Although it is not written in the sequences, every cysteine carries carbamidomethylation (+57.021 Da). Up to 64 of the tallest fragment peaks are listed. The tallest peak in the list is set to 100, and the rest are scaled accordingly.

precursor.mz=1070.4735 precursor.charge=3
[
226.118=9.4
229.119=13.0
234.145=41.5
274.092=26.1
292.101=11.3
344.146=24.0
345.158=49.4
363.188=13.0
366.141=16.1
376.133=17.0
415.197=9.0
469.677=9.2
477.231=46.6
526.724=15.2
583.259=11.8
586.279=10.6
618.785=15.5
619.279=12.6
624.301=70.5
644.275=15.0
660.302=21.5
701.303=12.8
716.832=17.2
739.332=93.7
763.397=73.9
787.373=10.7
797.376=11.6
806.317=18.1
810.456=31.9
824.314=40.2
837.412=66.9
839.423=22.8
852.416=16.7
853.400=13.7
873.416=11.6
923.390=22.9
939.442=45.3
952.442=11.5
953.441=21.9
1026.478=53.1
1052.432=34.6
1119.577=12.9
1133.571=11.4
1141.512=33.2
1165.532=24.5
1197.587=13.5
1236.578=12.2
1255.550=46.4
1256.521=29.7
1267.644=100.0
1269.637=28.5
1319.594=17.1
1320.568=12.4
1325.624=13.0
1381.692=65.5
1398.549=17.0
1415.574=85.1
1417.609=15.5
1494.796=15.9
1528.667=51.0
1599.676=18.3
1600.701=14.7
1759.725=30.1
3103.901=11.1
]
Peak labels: {"234.145": "y2 +SK", "363.188": "y3 +E", "477.231": "y4 +N", "624.301": "y5 +F", "739.332": "y6 +D", "852.416": "y7 +L", "939.442": "y8 +S", "1026.478": "y9 +S", "1141.512": "y10 +D", "1255.550": "y11 +N", "1415.574": "y12 +C", "1528.667": "y13 +L", "1599.676": "y14 +A", "1759.725": "y15 +C", "376.133": "b3 +CSQ", "824.314": "b7", "923.390": "b8 +V", "1052.432": "b9 +E", "1165.532": "b10 +L", "1236.578": "b11 +A", "619.279": "y11-H2O++", "1398.549": "y12-NH3", "806.317": "b7-H2O", "1319.594": "b12-H2O", "1320.568": "b12-NH3", "229.119": "int VE", "345.158": "int ICA"}
Match: CSQYDGLVELATICALCNDSSLDFNESK (0.99)
Molecular formula: C133H209N35O51S3
Error: -0.4 ppm
Explained intensity: 53%
Protein match: Calcium-transporting ATPase (atp2a2a, A0A8M2BEU8)
Protein positions: 404-431
Protein's organism: Danio rerio
Order taken from the database: C1-Q3, Y4-L7, T12-I13, S27-K28

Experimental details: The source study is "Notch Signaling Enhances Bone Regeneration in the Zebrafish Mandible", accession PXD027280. The sample originates from Danio rerio. Sample details: material: regenerating mandible tissue. Digestion of the proteins employed trypsin. The peptides were measured on Q Exactive HF. Where isotope peaks gave a fragment's charge, it was converted to its singly charged m/z.